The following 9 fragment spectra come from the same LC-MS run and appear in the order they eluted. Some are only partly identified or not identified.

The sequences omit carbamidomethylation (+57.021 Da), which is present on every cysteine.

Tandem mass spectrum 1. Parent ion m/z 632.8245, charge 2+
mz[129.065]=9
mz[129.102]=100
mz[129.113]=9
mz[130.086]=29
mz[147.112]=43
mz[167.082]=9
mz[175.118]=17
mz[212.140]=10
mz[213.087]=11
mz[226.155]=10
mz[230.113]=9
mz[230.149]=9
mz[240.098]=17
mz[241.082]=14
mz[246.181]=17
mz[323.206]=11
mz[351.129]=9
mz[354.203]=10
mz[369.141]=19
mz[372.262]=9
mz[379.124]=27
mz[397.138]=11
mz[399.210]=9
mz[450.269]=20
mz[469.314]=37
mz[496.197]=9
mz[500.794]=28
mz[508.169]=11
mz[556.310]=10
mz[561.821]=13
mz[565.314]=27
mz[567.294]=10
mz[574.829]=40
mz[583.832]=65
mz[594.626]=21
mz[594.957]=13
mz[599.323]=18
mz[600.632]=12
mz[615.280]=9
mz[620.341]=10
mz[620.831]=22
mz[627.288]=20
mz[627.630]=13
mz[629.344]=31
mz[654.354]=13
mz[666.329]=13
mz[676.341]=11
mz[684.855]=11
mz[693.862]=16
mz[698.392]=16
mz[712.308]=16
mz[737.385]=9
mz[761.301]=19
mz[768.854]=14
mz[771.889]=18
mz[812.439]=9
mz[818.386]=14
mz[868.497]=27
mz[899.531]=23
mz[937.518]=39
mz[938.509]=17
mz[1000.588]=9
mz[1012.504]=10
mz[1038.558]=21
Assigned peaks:
mz,ion
175.118,y1 +R
399.210,y3 +HS
599.323,y5 +SL
698.392,y6 +V
868.497,y8 +GL
230.149,b2 +KT
937.518,y9-H3PO4
1038.558,y10-H3PO4
212.140,b2-H2O
583.832,prec-H3PO4++
129.113,immonium R
Best candidate: KTS[+79.9663]GLVSLHSR
Confidence in the match: 99%

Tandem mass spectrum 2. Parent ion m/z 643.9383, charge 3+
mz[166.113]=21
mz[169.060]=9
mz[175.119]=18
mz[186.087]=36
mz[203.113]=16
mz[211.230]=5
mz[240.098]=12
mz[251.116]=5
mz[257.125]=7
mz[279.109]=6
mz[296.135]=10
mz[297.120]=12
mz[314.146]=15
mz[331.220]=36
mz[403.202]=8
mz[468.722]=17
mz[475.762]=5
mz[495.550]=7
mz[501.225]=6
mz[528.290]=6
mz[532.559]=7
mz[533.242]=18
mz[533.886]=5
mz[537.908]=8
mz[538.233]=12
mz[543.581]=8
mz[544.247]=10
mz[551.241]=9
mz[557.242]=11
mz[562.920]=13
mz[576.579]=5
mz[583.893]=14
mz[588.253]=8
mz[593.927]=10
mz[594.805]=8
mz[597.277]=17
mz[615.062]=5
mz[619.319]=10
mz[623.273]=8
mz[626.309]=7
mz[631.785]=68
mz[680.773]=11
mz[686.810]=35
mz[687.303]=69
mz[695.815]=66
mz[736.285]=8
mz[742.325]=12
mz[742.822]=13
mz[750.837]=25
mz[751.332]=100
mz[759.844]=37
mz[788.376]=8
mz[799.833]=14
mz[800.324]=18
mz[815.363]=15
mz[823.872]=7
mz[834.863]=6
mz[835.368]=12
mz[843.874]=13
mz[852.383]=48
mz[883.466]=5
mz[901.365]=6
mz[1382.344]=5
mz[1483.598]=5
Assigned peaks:
mz,ion
175.119,y1 +R
331.220,y2 +R
166.113,y2++
403.202,y6++
468.722,y7++ +M
533.242,y8++ +E
597.277,y9++ +Q
680.773,y10++ +S[+79.9663]
901.365,y14++
186.087,b3 +GAG
314.146,b4 +Q
528.290,y4-NH3
788.376,y6-NH3
631.785,y10-H3PO4++
695.815,y11-H3PO4++
736.285,y11-NH3++
759.844,y12-H3PO4++
799.833,y12-H2O++
800.324,y12-NH3++
823.872,y13-H3PO4++
852.383,y14-H3PO4++
296.135,b4-H2O
297.120,b4-NH3
257.125,int(QQ)
Best candidate: GAGQQQS[+79.9663]QEMMEVDRR
Confidence in the match: 99%

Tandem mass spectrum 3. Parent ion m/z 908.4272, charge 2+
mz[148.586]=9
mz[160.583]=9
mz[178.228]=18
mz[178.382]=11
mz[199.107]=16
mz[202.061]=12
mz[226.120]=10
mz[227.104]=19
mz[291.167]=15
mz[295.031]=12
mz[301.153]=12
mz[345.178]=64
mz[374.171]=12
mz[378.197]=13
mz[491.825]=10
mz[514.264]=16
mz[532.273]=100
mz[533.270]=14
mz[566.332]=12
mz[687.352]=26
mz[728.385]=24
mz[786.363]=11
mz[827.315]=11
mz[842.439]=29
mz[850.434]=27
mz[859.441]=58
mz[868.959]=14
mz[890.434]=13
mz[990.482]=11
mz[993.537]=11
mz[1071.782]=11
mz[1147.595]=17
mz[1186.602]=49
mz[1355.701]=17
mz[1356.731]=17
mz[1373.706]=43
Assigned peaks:
mz,ion
291.167,y3 +SGK
378.197,y4 +S
532.273,y6 +PG
345.178,b3 +KTD
990.482,b9
514.264,y6-H2O
728.385,y8-H3PO4
1373.706,y14-H3PO4
687.352,y14-H3PO4++
1186.602,b11-H3PO4
859.441,prec-H3PO4++
199.107,int(PE-CO)
227.104,int(PE)
374.171,int(PEF)
Best candidate: KTDPEFSGKLT[+79.9663]PGSSGK
Confidence in the match: 90%

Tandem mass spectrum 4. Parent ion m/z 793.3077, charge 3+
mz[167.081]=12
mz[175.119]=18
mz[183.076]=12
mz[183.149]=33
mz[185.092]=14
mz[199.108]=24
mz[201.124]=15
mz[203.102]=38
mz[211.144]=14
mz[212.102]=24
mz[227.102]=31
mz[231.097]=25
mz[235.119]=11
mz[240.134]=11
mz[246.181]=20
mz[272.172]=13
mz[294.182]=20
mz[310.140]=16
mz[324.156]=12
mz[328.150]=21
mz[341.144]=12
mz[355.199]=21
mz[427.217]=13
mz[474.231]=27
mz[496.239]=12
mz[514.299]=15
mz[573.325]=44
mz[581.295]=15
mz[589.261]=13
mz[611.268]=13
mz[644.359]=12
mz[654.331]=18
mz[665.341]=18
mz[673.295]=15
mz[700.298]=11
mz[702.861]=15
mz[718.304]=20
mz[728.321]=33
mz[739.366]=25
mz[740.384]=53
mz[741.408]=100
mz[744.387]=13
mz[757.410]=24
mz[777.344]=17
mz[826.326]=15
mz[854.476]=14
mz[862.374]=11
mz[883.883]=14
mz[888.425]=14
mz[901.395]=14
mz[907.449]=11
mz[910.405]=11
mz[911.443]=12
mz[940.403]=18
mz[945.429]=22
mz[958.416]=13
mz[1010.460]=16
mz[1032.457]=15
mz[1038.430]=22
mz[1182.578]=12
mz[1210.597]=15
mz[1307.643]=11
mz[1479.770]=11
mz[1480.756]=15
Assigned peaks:
mz,ion
175.119,y1 +R
474.231,y4 +SPD
589.261,y5 +D
718.304,y6 +E
945.429,y9 +GGL
1032.457,y10 +S
700.298,y6-H2O
199.108,b4-NH3++
201.124,a2
Best candidate: DLKGPS[+79.9663]S[+79.9663]QEDESGGLEDSPDR
Confidence in the match: 80%

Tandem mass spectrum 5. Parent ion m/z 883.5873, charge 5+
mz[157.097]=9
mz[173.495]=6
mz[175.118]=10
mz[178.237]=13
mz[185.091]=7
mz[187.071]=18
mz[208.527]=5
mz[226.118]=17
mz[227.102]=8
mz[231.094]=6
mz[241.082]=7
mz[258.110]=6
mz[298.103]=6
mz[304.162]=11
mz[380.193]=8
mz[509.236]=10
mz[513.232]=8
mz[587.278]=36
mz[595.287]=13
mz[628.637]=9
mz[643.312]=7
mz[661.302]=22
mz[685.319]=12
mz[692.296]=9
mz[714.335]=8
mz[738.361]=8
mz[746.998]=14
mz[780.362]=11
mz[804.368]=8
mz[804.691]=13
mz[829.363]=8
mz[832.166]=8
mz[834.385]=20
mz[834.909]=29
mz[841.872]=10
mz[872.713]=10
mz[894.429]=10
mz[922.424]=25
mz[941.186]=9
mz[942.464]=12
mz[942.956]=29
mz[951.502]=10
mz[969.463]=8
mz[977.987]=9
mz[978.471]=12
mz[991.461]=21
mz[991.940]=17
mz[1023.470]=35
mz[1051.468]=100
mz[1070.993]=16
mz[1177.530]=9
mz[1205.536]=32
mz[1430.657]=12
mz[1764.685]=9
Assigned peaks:
mz,ion
175.118,y1 +R
304.162,y2 +E
587.278,y5 +PGE
692.296,y12++
829.363,y14++ +HH
991.461,y17++ +PQV
661.302,y17+++
746.998,y20+++ +GEA
804.368,y22+++ +TA
595.287,b5
922.424,b8 +PTE
1051.468,b9 +E
1205.536,b11 +PG
1430.657,b13 +PQ
780.362,b14++ +E
643.312,y12-H3PO4++
942.464,y17-H3PO4++
977.987,y18-H3PO4++
1070.993,y20-H3PO4++
185.091,a2
894.429,a8
1023.470,a9
187.071,int(EG)
226.118,int(PQ)
227.102,int(PE)
258.110,int(QE)
380.193,int(PGPQ)
509.236,int(PGPQE)
Best candidate: [-17.0265]-QTPERPTEEPGPQEEEGETAGEAPQVHHAATERTS[+79.9663]PGEER
Confidence in the match: 75%
Alternatives: [-17.0265]-QTPERPTEEPGPQEEEGETAGEAPQVHHAATERT[+79.9663]SPGEER (confidence 10%); [-17.0265]-QTPERPTEEPGPQEEEGETAGEAPQVHHAAT[+79.9663]ERTSPGEER (confidence 5%)

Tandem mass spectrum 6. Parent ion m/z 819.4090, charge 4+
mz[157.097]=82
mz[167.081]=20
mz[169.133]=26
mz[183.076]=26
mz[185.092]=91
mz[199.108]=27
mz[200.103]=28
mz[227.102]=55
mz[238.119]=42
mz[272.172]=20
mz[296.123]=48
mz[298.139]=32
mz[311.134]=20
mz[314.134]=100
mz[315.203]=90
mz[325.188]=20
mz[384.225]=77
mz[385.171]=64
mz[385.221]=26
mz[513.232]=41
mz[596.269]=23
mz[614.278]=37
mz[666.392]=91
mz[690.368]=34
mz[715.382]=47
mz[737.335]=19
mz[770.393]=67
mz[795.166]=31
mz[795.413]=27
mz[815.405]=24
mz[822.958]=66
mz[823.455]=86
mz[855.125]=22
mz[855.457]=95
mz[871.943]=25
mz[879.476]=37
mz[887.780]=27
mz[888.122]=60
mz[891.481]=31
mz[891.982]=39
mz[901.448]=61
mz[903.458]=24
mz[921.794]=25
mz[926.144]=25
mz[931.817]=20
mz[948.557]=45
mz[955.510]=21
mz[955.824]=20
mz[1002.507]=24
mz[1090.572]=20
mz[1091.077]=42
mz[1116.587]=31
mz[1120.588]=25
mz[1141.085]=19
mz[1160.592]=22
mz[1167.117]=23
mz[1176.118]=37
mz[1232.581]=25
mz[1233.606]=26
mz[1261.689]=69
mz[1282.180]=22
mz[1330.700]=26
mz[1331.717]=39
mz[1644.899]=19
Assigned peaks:
mz,ion
315.203,y3 +PAK
715.382,y12++
871.943,y15++ +PTD
887.780,y23+++
185.092,b2 +SP
314.134,b3 +E
385.171,b4 +A
513.232,b5 +Q
614.278,b6 +T
815.405,b15++
770.393,b21+++
931.817,b25+++
384.225,y4-H3PO4
666.392,y12-H3PO4++
1644.899,y15-H3PO4
822.958,y15-H3PO4++
891.481,y16-H3PO4++
1282.180,y23-H3PO4++
167.081,b2-H2O
296.123,b3-H2O
596.269,b6-H2O
157.097,a2
199.108,int(TP)
200.103,int(AQ)
227.102,int(PE)
298.139,int(PEA)
325.188,int(PVQ)
385.221,int(DIR)
823.455,y15-H3PO4++ iso1
888.122,y23+++ iso1
891.982,y16-H3PO4++ iso1
Best candidate: SPEAQTPVQEEAKHPTDIRPPEQVKS[+79.9663]PAK
Confidence in the match: 90%

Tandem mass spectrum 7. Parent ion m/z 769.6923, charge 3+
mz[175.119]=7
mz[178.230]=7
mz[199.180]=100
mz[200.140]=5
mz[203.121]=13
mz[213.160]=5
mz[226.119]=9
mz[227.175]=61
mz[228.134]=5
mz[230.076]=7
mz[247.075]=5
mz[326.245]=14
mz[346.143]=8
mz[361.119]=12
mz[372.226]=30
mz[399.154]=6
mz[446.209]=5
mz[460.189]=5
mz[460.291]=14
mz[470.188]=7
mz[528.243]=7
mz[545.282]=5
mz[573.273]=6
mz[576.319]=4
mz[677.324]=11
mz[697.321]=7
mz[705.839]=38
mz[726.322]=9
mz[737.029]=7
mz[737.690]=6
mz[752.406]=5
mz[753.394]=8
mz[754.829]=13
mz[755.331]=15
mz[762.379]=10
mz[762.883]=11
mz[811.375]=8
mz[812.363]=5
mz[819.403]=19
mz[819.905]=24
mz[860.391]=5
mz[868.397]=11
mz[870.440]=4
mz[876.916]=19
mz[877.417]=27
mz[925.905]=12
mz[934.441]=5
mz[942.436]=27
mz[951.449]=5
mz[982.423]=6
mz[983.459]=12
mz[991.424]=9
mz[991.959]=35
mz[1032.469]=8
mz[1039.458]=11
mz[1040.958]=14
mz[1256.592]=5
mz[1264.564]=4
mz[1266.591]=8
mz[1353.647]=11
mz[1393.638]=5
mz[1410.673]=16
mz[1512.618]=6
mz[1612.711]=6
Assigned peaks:
mz,ion
372.226,y3 +PQK
726.322,y12++
754.829,y13++ +G
811.375,y14++ +L
868.397,y15++ +N
925.905,y16++ +D
991.424,y17++ +M
1040.958,y18++ +V
227.175,b2 +LI
326.245,b3 +V
870.440,y8-H3PO4
1256.592,y11-H3PO4
1353.647,y12-H3PO4
677.324,y12-H3PO4++
1410.673,y13-H3PO4
705.839,y13-H3PO4++
762.379,y14-H3PO4++
819.403,y15-H3PO4++
876.916,y16-H3PO4++
942.436,y17-H3PO4++
982.423,y17-H2O++
991.959,y18-H3PO4++
199.180,a2
737.029,prec-H3PO4+++
200.140,int(NL-CO)
213.160,int(IV)
226.119,int(PQ)
228.134,int(NL)
230.076,int(DN)
247.075,int(MD)
346.143,int(VMD)
361.119,int(MDN)
460.189,int(VMDN)
755.331,int(PEQERD)
762.883,y14-H3PO4++ iso1
819.905,y15-H3PO4++ iso1
877.417,y16-H3PO4++ iso1
Best candidate: LIVMDNLGPEQERDTGS[+79.9663]PQK
Confidence in the match: 90%
Alternatives: LIVMDNLGPEQERDT[+79.9663]GSPQK (confidence 10%)

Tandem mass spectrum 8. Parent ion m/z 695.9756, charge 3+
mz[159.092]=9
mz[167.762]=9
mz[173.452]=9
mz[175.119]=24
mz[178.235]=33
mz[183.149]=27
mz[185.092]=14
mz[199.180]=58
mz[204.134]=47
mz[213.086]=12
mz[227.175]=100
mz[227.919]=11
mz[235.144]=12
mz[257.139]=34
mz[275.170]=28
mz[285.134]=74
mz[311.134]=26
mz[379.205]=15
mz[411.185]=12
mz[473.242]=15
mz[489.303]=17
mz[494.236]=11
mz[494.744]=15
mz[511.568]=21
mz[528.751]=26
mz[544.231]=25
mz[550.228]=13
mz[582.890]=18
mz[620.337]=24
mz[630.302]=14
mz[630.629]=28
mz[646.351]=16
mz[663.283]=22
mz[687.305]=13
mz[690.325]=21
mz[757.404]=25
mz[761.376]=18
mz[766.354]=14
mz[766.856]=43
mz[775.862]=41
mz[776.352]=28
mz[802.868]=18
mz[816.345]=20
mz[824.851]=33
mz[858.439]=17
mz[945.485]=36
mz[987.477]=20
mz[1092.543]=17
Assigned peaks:
mz,ion
175.119,y1 +R
646.351,y5
761.376,y6 +D
987.477,y8 +PE
494.236,y8++
582.890,y15+++
227.175,b2 +LL
528.751,y9-H3PO4++
824.851,y15-H3PO4++
199.180,a2
Best candidate: LLLPGSS[+79.9663]PSS[+79.9663]PEDEVKDR
Confidence in the match: 50%
Alternatives: LLLPGS[+79.9663]SPSS[+79.9663]PEDEVKDR (confidence 20%); LLLPGSSPS[+79.9663]S[+79.9663]PEDEVKDR (confidence 15%)

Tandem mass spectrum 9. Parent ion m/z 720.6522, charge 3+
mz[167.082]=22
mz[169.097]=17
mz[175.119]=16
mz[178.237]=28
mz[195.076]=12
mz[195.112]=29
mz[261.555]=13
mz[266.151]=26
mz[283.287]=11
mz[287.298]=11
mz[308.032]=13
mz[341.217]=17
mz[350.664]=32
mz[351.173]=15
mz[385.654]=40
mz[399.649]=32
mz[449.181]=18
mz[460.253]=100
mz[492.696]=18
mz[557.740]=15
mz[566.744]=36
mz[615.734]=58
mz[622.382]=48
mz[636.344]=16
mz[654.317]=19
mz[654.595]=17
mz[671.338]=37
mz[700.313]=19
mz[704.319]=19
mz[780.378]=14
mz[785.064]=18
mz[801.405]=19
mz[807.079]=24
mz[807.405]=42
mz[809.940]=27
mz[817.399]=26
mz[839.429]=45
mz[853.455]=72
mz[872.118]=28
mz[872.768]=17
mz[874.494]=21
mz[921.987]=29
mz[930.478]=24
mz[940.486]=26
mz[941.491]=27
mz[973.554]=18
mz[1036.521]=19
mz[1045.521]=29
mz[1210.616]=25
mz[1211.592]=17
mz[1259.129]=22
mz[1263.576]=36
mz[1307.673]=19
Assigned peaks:
mz,ion
175.119,y1 +R
460.253,y4 +PTS
704.319,y6 +ED
817.399,y7 +L
930.478,y8 +L
1045.521,y9 +D
1263.576,y11 +SM
399.649,b6++
449.181,b7++ +V
492.696,b8++ +S
615.734,b10++ +MD
700.313,b6-H3PO4
350.664,b6-H3PO4++
566.744,b10-H3PO4++
Best candidate: RSSS[+79.9663]YHVSMDLLEDPTSR
Confidence in the match: 40%
Alternatives: RS[+79.9663]SSYHVSMDLLEDPTSR (confidence 30%); RSS[+79.9663]SYHVSMDLLEDPTSR (confidence 30%)

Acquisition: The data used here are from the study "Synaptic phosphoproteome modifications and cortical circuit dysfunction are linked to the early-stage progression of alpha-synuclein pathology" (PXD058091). The sample originates from Mus musculus. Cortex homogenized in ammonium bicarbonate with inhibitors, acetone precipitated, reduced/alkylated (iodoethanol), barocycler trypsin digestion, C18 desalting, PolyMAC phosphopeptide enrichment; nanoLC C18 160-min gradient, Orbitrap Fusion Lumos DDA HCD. Experimental condition: strain: C57; material: sensorimotor cortex homogenate; treatment: alpha-synuclein preformed fibrils; time: 3 months post-injection; extract: phosphopeptide enrichment (PolyMAC). The enzyme used for digestion was trypsin. Fragmentation was carried out by HCD, with Orbitrap Fusion Lumos as the instrument.